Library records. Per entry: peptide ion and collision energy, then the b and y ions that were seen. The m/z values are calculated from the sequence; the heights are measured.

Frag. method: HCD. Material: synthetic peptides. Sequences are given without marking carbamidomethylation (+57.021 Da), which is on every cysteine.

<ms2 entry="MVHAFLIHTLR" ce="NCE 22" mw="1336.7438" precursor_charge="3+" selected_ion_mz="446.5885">
<mzs>175.119 231.116 263.658 288.203 320.200 368.175 376.742 389.251 439.212 450.277 475.257 485.795 526.310 554.325 586.281 603.859 639.394 699.365 752.478 812.449 899.546 970.583</mzs>
<intensities>3 15 25 3 7 21 5 28 3 10 7 34 31 100 7 16 8 20 5 8 10 5</intensities>
<assignment>"y1" "b2" "y4^2" "y2" "y5^2" "b3" "y6^2" "y3" "b4" "y7^2" "b8^2" "y8^2" "y4" "y9^2" "b5" "y10^2" "y5" "b6" "y6" "b7" "y7" "y8"</assignment>
</ms2>

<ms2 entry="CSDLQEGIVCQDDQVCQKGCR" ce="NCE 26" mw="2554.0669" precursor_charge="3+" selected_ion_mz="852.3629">
<mzs>175.119 248.070 363.097 392.171 404.681 476.181 518.245 604.240 648.325 697.301 777.316 808.355 826.851 883.393 903.388 907.424 911.903 976.425 1035.482 1040.454 1096.996 1150.509 1154.509 1265.536 1553.625 1652.694</mzs>
<intensities>7 13 67 15 7 16 8 14 8 8 55 14 82 20 9 8 93 100 10 46 36 12 34 15 8 12</intensities>
<assignment>"y1" "b2" "b3" "y3" "y6^2" "b4" "y8^2" "b5" "y5" "y11^2" "y12^2" "y6" "y13^2" "y14^2" "b8" "y7" "y15^2" "y16^2" "y8" "y17^2" "y18^2" "y9" "y19^2" "y10" "y12" "y13"</assignment>
</ms2>

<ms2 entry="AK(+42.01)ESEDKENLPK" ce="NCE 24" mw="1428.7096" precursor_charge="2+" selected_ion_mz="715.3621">
<mzs>147.113 242.150 244.166 357.250 371.193 458.225 471.293 530.269 537.241 587.267 593.783 594.791 600.335 642.309 679.844 702.294 728.430 830.389 843.457 959.432 972.500 1059.532 1073.475 1186.559 1188.574</mzs>
<intensities>2 51 100 7 24 3 10 2 4 4 4 19 7 4 25 11 16 2 11 10 8 37 11 77 52</intensities>
<assignment>"y1" "b2" "y2" "y3" "b3" "b4" "y4" "y9^2" "b9^2" "b5" "b10^2" "y10^2" "y5" "b11^2" "y11^2" "b6" "y6" "b7" "y7" "b8" "y8" "y9" "b9" "b10" "y10"</assignment>
</ms2>

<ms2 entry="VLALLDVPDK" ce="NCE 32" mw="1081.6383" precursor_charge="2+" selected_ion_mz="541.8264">
<mzs>147.113 213.160 262.140 284.197 359.193 397.281 400.232 458.261 573.288 625.392 686.372 799.456 870.493 983.577</mzs>
<intensities>6 71 4 36 100 6 3 27 21 2 37 28 90 11</intensities>
<assignment>"y1" "b2" "y2" "b3" "y3" "b4" "y7^2" "y4" "y5" "b6" "y6" "y7" "y8" "y9"</assignment>
</ms2>

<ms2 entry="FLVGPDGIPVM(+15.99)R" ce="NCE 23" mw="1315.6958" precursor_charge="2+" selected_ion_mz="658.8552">
<mzs>175.119 261.160 322.154 360.228 417.250 450.734 479.245 518.276 528.779 585.321 629.329 631.360 686.351 688.381 799.435 803.408 900.461 957.482 1056.551</mzs>
<intensities>3 66 2 21 16 27 37 72 100 8 4 3 2 12 20 4 41 74 24</intensities>
<assignment>"y1" "b2" "y2" "b3" "b4" "y8^2" "y9^2" "y4" "y10^2" "y11^2" "b6" "y5" "b7" "y6" "b8" "y7" "y8" "y9" "y10"</assignment>
</ms2>

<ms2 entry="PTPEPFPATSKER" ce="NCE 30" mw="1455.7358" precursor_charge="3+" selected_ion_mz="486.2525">
<mzs>175.119 199.108 304.162 310.672 346.190 394.717 425.203 468.251 516.777 519.289 522.256 581.299 620.336 629.825 669.324 680.349 691.373 788.426 935.495 1032.547</mzs>
<intensities>26 71 5 5 3 83 12 14 100 9 8 8 31 38 15 12 17 93 7 42</intensities>
<assignment>"y1" "b2" "y2" "y5^2" "y6^2" "y7^2" "b4" "y8^2" "y9^2" "y4" "b5" "y10^2" "y5" "y11^2" "b6" "y12^2" "y6" "y7" "y8" "y9"</assignment>
</ms2>

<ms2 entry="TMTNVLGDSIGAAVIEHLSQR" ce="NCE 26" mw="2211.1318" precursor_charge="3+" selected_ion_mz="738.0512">
<mzs>175.119 233.095 334.143 390.210 448.186 503.294 547.254 590.825 640.353 647.367 660.339 690.883 717.360 748.397 769.395 776.908 833.450 882.479 882.984 940.005 981.548 990.529 1052.585 1123.622 1180.643</mzs>
<intensities>1 15 5 3 5 2 18 6 5 4 6 8 3 9 6 76 100 8 18 18 6 39 3 1 7</intensities>
<assignment>"y1" "b2" "b3" "y3" "b4" "y4" "b5" "y11^2" "y5" "y12^2" "b6" "y13^2" "b7" "y14^2" "y6" "y15^2" "y16^2" "y7" "y17^2" "y18^2" "y8" "y19^2" "y9" "y10" "y11"</assignment>
</ms2>

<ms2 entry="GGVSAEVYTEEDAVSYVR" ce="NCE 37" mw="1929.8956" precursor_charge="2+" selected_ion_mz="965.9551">
<mzs>115.050 175.119 214.119 274.187 301.151 372.188 437.251 501.230 524.283 623.351 694.388 809.415 938.458 1067.500 1168.548 1331.611 1430.680 1559.722 1630.760</mzs>
<intensities>2 32 14 8 11 9 11 11 28 11 77 24 23 28 56 100 38 17 6</intensities>
<assignment>"b2" "y1" "b3" "y2" "b4" "b5" "y3" "b6" "y4" "y5" "y6" "y7" "y8" "y9" "y10" "y11" "y12" "y13" "y14"</assignment>
</ms2>

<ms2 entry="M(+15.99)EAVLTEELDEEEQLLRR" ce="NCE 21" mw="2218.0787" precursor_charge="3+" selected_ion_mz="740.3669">
<mzs>277.085 348.122 447.191 536.791 560.275 650.846 715.368 779.889 830.413 886.955 936.489 972.008 1036.529</mzs>
<intensities>37 39 29 3 6 2 5 13 50 100 63 66 8</intensities>
<assignment>"b2" "b3" "b4" "y8^2" "b5" "y10^2" "y11^2" "y12^2" "y13^2" "y14^2" "y15^2" "y16^2" "y17^2"</assignment>
</ms2>